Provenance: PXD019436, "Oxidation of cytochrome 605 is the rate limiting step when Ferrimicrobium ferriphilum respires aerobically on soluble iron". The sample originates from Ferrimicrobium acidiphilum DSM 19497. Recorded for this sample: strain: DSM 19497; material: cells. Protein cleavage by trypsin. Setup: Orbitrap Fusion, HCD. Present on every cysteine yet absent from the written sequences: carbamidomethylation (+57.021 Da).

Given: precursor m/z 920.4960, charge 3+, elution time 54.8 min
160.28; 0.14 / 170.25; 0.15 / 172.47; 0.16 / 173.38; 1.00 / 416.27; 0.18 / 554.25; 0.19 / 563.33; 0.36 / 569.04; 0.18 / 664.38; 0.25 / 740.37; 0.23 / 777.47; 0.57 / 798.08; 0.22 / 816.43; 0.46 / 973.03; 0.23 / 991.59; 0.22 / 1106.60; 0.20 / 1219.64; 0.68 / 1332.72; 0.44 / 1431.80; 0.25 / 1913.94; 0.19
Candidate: EVAFAGAGLPSAVSAVLNDNVLTFLQR
Conf.: fairly high, 90%
Modified residues: none
Elemental formula: C124H199N33O38
Monoisotopic mass: 2758.4654 Da
Mass error: +0.3 ppm
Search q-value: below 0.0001
From protein: Orc1-like AAA ATPase domain-containing protein (FEAC_20330, A0A0D8FSQ2)
Position in protein: 179-205
Neutral mass: 2758.466 Da
Order not fixed by the main ion series: E1-L9, P10-A15, N18-V21, L25-R27
Peak labels: y10 1219.64 | y6 777.47 | b9 816.43 | y11 1332.72 | y4 563.33 | y5 664.38 | y12 1431.80 | y3 416.27